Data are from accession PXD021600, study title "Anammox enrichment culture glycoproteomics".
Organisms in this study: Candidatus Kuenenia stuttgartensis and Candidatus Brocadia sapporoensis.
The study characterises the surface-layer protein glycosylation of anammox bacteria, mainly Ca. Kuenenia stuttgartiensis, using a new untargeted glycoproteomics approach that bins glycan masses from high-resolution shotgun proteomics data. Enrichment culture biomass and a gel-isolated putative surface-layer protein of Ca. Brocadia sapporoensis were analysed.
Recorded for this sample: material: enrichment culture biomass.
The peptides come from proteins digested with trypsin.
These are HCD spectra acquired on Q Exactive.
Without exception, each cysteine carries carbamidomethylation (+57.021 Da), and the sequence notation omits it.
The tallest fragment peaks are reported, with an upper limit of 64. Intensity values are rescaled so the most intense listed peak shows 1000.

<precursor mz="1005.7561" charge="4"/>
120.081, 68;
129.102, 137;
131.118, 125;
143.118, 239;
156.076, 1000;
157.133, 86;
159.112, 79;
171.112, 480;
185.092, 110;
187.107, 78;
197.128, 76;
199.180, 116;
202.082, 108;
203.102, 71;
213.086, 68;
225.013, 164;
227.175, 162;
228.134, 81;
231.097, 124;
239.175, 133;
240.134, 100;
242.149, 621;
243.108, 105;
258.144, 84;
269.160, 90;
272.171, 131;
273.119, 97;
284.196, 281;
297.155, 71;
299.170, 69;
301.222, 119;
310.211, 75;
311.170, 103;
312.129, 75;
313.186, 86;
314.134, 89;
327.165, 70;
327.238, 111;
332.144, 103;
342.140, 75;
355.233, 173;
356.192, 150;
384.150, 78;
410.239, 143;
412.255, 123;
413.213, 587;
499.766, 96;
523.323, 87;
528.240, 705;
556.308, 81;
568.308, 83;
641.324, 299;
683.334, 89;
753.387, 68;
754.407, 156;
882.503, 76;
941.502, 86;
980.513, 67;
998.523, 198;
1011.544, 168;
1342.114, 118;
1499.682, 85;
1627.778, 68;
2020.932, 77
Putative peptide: VALQNSASVAGLLLTTETMVTEYKEDEDEKIIN[+0.9840]GSIH (confident)
Theoretical neutral mass: 4018.9933 Da
Share of listed intensity explained: 76%
From protein: Chaperonin GroEL (groEL, Q1PY41)
Position in protein: 503-539
Measured neutral mass: 4018.995 Da
Peak assignments: 156.08 [y1], 269.16 [y2], 356.19 [y3], 413.21 [y4], 528.24 [y5], 641.32 [y6], 754.41 [y7], 882.50 [y8], 1011.54 [y9], 1499.68 [y13], 1627.78 [y14], 2020.93 [y17], 1342.11 [y23^2], 171.11 [b2], 284.20 [b3], 412.26 [b4], 941.50 [b10], 998.52 [b11], 753.39 [b8-18], 980.51 [b11-18], 143.12 [a2], 159.11 [internal-SV-28], 185.09 [internal-TT-18], 187.11 [internal-SV], 199.18 [internal-LL-28], 202.08 [internal-NS], 203.10 [internal-TT], 213.09 [internal-TE-18], 227.18 [internal-LL], 228.13 [internal-VAG], 231.10 [internal-TE], 240.13 [internal-KE-18], 242.15 [internal-LQ], 243.11 [internal-QN], 258.14 [internal-KE], 273.12 [internal-NSA], 313.19 [internal-ALQ], 314.13 [internal-TTE-18], 332.14 [internal-TTE], 355.23 [internal-AGLL]